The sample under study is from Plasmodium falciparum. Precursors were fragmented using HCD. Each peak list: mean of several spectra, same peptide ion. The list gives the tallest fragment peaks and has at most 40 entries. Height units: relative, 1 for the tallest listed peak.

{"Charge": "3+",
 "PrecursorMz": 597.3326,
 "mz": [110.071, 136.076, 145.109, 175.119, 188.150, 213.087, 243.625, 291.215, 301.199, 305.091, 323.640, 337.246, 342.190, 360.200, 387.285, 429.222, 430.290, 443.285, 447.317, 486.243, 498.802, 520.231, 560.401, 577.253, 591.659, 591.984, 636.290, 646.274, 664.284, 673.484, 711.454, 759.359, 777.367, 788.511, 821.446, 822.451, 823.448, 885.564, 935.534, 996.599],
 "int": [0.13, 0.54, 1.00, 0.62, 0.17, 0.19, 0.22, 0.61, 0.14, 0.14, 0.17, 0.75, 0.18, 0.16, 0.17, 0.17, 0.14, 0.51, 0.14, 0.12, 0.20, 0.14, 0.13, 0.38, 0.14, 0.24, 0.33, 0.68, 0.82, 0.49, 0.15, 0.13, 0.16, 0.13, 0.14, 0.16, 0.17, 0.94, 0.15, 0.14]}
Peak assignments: intact tag = 145.109, y6 = 885.564, b6 = 664.284, y4++ = 337.246, b6-H2O = 646.274, y1 = 175.119, y6++ = 443.285, y4 = 673.484, b5 = 577.253, a6 = 636.290, parent-NH3+++ isotope = 591.984, y7-NH3++ = 498.802, PD internal = 213.087, b3-H2O = 342.190, a1 = 188.150, b3 = 360.200, b7 = 777.367, PDLIK[iTRAQ4plex] internal = 711.454, y7-NH3 = 996.599, GSC[Carbamidomethyl] internal = 305.091, y2-NH3 = 430.290, y2 = 447.317, b4 = 520.231, parent-NH3+++ = 591.659, y3 = 560.401, b7-H2O = 759.359, y5 = 788.511
Likeliest peptide: [iTRAQ4plex]-AGSC[Carbamidomethyl]GSLQPDLIK[iTRAQ4plex]R
Estimated probability: 99%
Modifications: an iTRAQ 4-plex tag on the N-terminus, carbamidomethylation on C4 and an iTRAQ 4-plex tag on K13; Formula: C70[13C]6H132N22[15N]2O23S; Monoisotopic mass: 1788.9760 Da; Residues the ladder does not order: A1-S3